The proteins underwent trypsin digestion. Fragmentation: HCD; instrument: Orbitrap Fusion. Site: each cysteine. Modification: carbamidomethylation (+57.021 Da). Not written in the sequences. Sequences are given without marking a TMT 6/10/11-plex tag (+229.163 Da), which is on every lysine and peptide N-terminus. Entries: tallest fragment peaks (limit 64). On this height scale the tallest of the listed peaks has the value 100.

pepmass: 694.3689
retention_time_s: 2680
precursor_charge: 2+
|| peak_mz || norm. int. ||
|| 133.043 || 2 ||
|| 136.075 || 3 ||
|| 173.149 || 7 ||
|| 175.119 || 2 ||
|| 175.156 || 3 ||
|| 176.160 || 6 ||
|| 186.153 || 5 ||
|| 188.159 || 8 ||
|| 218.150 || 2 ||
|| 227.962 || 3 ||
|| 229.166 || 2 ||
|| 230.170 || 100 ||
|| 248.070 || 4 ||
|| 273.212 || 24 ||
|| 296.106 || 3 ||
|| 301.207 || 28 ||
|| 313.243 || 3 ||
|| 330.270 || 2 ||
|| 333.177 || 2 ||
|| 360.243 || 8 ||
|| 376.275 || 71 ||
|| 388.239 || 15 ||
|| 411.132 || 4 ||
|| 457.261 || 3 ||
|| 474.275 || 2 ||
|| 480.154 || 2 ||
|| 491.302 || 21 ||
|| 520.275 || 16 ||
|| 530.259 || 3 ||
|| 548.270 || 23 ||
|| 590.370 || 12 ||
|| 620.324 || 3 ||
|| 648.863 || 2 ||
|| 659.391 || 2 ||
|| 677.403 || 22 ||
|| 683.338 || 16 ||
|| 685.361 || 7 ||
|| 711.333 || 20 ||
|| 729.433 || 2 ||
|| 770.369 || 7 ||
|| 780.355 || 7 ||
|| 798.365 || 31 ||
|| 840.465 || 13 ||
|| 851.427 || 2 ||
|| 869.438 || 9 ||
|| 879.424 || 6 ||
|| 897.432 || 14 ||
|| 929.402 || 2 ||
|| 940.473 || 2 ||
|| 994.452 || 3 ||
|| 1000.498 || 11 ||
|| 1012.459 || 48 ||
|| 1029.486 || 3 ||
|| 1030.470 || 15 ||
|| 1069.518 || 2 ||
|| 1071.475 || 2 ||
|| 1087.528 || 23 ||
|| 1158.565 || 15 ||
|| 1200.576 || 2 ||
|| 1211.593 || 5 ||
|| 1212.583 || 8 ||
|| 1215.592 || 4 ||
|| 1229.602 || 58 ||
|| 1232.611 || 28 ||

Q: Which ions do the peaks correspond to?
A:
133.043 → imm. C(cam)
136.075 → imm. Y
230.170 → tag ion
248.070 → SC internal
273.212 → a1
301.207 → b1
360.243 → a2
376.275 → y1
388.239 → b2
411.132 → SCY internal
474.275 → y2-NH3
491.302 → y2
520.275 → a3
530.259 → b3-H2O
548.270 → b3
590.370 → y3
659.391 → y4-H2O
677.403 → y4
683.338 → a4
685.361 → parent-H2O^2
711.333 → b4
770.369 → a5
780.355 → b5-H2O
798.365 → b5
840.465 → y5
869.438 → a6
879.424 → b6-H2O
897.432 → b6
994.452 → b7-H2O
1000.498 → y6
1012.459 → b7
1069.518 → y7-H2O
1087.528 → y7

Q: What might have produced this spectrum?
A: ASCYSVDK
Confidence: 0.99

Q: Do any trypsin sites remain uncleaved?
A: The peptide contains none.

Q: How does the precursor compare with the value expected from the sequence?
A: The calculated m/z equals 694.3682; accordingly, the error equals +1.0 ppm.

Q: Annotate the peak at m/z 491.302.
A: m/z 491.302 is labelled y2, which refers to the last 2 residues (DK), charge 1+.